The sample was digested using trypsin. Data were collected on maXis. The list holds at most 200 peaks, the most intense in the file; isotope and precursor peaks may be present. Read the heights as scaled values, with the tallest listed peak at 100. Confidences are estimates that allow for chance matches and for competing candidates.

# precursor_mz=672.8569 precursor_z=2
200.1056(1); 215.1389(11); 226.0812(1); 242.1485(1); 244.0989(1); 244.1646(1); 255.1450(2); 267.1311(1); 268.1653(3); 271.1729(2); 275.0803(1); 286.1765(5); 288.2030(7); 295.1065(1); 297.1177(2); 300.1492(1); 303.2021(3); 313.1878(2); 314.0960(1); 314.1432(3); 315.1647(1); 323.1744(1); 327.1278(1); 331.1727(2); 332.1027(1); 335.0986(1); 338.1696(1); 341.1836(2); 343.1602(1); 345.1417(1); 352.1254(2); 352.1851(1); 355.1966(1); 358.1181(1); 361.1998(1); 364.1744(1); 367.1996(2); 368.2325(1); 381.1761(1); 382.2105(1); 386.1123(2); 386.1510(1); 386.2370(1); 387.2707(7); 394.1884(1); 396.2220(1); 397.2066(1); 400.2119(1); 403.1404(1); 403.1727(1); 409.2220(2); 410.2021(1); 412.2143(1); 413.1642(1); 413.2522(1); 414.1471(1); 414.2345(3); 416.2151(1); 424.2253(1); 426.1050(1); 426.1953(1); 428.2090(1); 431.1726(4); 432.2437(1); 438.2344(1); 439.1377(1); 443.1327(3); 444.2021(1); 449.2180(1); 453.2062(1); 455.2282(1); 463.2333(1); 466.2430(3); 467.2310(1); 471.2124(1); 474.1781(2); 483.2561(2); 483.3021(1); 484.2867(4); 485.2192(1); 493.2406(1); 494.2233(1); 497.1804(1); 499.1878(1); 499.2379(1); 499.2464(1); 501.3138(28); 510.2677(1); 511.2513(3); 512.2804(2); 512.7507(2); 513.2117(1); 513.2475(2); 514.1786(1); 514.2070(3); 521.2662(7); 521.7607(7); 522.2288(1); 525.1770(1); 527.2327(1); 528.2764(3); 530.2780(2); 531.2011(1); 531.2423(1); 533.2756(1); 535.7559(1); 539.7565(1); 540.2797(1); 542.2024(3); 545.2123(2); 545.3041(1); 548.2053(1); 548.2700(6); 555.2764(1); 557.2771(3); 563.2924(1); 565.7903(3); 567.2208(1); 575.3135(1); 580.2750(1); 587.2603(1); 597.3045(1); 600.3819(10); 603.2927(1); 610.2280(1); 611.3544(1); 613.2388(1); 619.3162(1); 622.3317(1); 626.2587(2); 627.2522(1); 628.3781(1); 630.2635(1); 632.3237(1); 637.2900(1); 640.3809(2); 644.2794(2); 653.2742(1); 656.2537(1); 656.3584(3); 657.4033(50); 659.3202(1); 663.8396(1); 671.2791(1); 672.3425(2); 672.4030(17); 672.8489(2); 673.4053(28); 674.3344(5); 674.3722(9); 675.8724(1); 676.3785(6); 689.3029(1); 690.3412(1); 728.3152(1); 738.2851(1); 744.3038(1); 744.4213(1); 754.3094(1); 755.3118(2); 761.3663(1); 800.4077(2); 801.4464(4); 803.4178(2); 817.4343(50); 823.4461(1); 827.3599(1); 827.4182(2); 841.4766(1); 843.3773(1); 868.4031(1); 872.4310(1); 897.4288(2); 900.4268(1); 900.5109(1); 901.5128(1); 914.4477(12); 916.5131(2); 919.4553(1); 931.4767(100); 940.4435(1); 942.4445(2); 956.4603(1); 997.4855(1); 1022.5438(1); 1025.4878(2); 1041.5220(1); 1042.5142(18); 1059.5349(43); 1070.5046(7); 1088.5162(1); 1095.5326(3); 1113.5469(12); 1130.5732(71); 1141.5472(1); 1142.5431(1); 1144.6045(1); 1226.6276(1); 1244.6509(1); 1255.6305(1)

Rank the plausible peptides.
TLAQNC(cam)GVNVIR, high, 99%

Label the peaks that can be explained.
y8 931.4767
y10 1130.5732
y6 657.4033
y7 817.4343
y9 1059.5349
y4 501.3138
y9-NH3 1042.5142
y8-NH3 914.4477
y10-NH3 1113.5469
b2 215.1389
y5 600.3819
y2 288.2030
y3 387.2707
y9-NH3++ 521.7607
b3 286.1765
y4-NH3 484.2867
int(NC(cam)GV) 431.1726
b4 414.2345
int(AQN) 314.1432
y10++ 565.7903
b5 528.2764
y10-NH3++ 557.2771
y8++ 466.2430
b5-NH3 511.2513
b3-H2O 268.1653
int(LAQ) 313.1878
y6-NH3 640.3809
y7-NH3 800.4077
y2-NH3 271.1729
int(AQNC(cam)) 474.1781
y7++ 409.2220
int(NC(cam)) 275.0803
a4 386.2370
int(NC(cam)G) 332.1027
b5-H2O 510.2677
b4-NH3 397.2066
b4-H2O 396.2220
y11++ 622.3317
y11-NH3 1226.6276
y4-H2O 483.3021
int(QNC(cam)) 403.1404
Probably co-isolated: DDTVILDGAGDKK (2+, m/z 673.84): y6 575.3135, y7 690.3412, b9 900.4268, y9 916.5131